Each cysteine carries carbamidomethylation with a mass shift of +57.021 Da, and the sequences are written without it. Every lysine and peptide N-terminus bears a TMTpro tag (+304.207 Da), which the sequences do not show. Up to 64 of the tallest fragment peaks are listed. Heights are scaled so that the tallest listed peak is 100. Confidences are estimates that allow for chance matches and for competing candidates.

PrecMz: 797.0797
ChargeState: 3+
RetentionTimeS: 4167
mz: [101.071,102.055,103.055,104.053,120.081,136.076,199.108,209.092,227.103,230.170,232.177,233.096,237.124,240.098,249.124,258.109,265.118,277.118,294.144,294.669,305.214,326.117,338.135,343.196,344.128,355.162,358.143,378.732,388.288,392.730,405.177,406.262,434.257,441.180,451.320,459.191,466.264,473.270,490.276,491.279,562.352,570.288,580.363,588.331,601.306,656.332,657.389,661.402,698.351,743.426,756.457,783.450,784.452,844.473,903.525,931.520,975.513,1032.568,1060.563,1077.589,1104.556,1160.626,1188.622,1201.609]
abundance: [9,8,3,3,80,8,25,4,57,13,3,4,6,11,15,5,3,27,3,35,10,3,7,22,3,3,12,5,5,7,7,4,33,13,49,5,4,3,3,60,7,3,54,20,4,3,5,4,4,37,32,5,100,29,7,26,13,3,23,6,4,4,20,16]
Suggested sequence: EGPPVFEQPEMTYEK
Chance of being right: 99%
Elemental formula: C96[13C]14H167N19[15N]4O33S
Calculated monoisotopic mass: 2388.2168 Da
Backbone bonds with an ion: 13 of 14
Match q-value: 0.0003
Observed mass: 2388.217 Da
Order not shown by the fragments: P4-V5
Matched peaks: b5 = 784.45, imm. F = 120.08, b2 = 491.28, int(PE) = 227.10, y2 = 580.36, y1 = 451.32, y3 = 743.43, b1 = 434.26, a5 = 756.46, y4 = 844.47, int(FE) = 277.12, b6 = 931.52, int(PE-CO) = 199.11, b7 = 1060.56, b3 = 588.33, b8 = 1188.62, y7 = 1201.61, int(FE-CO) = 249.12, y5 = 975.51, int(PEM) = 358.14, int(EQ-H2O) = 240.10, whole tag = 305.21, imm. Q = 101.07, imm. E = 102.06, imm. Y = 136.08, int(FEQ) = 405.18, y2-H2O = 562.35, a6 = 903.53, int(TY-CO) = 237.12, int(PEMT) = 459.19, int(EQ) = 258.11, y6 = 1104.56, int(MT) = 233.10, int(PE-H2O) = 209.09, a1 = 406.26, a8 = 1160.63, int(PPVFEQ) = 698.35, y7^2 = 601.31, a7 = 1032.57, int(TY) = 265.12, imm. M = 104.05, y8-H2O^2 = 656.33, b2-H2O = 473.27, int(EQP) = 355.16, int(PPVFE) = 570.29

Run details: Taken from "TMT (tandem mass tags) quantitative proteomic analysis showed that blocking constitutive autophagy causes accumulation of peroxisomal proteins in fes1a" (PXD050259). Taxon: Arabidopsis thaliana. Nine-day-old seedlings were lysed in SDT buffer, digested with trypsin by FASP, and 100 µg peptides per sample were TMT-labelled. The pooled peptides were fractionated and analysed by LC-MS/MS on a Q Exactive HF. Experimental condition: material: seedlings; medium: MS solid medium. Digestion protease: trypsin. Acquisition: HCD on Q Exactive HF.